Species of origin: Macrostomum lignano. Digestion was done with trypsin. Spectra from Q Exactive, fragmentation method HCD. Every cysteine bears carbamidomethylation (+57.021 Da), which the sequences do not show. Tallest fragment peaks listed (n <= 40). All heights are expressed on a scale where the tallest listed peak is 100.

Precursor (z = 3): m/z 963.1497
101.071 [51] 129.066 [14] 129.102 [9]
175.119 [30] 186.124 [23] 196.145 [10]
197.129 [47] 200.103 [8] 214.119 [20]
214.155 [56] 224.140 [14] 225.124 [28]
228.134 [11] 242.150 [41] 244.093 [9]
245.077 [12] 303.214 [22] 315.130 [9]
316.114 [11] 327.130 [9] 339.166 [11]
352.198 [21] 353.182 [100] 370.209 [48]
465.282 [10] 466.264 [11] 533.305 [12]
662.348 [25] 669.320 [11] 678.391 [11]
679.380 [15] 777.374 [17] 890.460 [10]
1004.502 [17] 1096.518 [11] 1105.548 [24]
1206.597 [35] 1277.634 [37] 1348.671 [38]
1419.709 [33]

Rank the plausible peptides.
{"QLQINVDEAQDTLAAATTNLDETEKR": "99%"}

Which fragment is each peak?
a1	101.071
y1	175.119
NV-CO internal	186.124
AQ internal	200.103
NV internal	214.119
a2	214.155
b2-H2O	224.140
b2-NH3	225.124
IN internal	228.134
b2	242.150
QD internal	244.093
DE internal	245.077
y2	303.214
AQD internal	315.130
DEA internal	316.114
b3-H2O	352.198
b3-NH3	353.182
b3	370.209
b4-H2O	465.282
b4-NH3	466.264
y4	533.305
y5	662.348
b6-H2O	678.391
b6-NH3	679.380
y6	777.374
y7	890.460
y8	1004.502
y20^2	1096.518
y9	1105.548
y10	1206.597
y11	1277.634
y12	1348.671
y13	1419.709

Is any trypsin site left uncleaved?
Yes: after K25 (1 in all).

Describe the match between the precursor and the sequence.
The theoretical m/z is 963.1475, which gives an error of +2.3 ppm.

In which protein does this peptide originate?
Tropomyosin (A0A1I8H8N3), residues 101 to 126 (shared; other genes: 4).